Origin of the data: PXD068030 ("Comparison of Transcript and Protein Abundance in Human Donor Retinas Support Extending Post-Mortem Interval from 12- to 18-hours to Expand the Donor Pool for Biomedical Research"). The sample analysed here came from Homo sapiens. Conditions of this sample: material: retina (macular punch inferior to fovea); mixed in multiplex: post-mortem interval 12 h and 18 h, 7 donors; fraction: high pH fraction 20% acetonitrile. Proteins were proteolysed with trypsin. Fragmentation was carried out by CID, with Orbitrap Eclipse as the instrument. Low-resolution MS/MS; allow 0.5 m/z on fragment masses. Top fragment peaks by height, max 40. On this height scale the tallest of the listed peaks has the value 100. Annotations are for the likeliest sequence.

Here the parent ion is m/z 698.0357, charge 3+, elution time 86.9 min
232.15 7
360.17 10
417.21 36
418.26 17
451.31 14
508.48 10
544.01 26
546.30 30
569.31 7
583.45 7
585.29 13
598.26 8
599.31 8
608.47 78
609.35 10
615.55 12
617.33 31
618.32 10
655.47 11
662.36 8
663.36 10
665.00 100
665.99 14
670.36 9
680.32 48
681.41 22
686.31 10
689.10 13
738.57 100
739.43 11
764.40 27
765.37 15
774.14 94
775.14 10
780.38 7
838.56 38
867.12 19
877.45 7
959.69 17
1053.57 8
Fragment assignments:
mz,ion
232.15,y2 +GR
360.17,y3 +Q
417.21,y4 +G
546.30,y5 +E
617.33,y6 +A
764.40,y7 +F
877.45,y8 +L
508.48,b6 2+
544.01,b7 2+ +A
608.47,b8 2+ +E
665.00,b9 2+ +L
738.57,b10 2+ +F
774.14,b11 2+ +A
838.56,b12 2+ +E
867.12,b13 2+ +G
959.69,b15 2+ +QG
780.38,y14-H2O 2+
599.31,y6-H2O or b8-H2O 2+
618.32,y6 M+1
765.37,y7 M+1
Best hit: [+304.2071]-IPELEEAELFAEGQGR (secure, 99%)
PTMs: a TMTpro tag on the N-terminus
Monoisotopic mass: 2091.0809 Da
Error: +2.1 ppm
Bond coverage: 10 of 15
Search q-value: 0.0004
Protein: Piezo-type mechanosensitive ion channel component 1 (PIEZO1, Q92508)
Protein's organism: Homo sapiens
Measured neutral mass: 2091.085 Da
Order taken from the database: I1-E6